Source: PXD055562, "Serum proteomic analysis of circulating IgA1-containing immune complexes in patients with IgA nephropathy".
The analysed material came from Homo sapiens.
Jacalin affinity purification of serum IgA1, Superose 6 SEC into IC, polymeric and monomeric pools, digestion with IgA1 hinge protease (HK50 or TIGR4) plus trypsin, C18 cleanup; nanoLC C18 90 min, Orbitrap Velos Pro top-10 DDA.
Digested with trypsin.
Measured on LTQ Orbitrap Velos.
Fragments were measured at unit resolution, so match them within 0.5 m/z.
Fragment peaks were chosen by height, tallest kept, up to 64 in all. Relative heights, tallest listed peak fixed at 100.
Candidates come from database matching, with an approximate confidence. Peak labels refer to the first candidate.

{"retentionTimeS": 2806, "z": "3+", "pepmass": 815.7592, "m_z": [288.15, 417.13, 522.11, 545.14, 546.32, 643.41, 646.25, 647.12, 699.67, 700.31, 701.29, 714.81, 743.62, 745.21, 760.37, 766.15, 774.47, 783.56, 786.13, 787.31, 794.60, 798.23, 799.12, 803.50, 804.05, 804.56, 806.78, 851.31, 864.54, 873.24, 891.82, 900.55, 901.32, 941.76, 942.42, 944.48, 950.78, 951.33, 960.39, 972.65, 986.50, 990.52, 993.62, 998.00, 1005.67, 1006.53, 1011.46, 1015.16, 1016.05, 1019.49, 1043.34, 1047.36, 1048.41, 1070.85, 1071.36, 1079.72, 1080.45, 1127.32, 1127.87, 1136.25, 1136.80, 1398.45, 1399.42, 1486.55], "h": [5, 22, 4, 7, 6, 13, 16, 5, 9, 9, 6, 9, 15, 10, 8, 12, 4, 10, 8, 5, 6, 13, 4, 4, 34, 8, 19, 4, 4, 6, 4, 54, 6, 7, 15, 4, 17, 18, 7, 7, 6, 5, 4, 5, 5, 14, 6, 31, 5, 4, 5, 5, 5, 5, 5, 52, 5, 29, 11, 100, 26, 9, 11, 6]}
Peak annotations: 288.15 y2+ | 417.13 y3+ | 545.14 y4+ | 643.41 b11++ | 646.25 y5+ | 647.12 y5+ M+1 | 699.67 b12++ | 743.62 b13++ | 745.21 y6+ | 766.15 y13++ | 786.13 b7+ | 873.24 y7+ | 900.55 b16++ | 951.33 b17++ | 960.39 y8+ | 1015.16 b18++ | 1043.34 b9+ | 1047.36 y9+ | 1079.72 b19++ | 1136.25 b20++ | 1398.45 b12+
Rank 1: QTLSEQVQEELLSSQVTQELR
Probability: 90%
PTMs: none
Cleavages seen: 13 of 20
Observed mass: 2444.256 Da
Peptide ends: one end was not made by the enzyme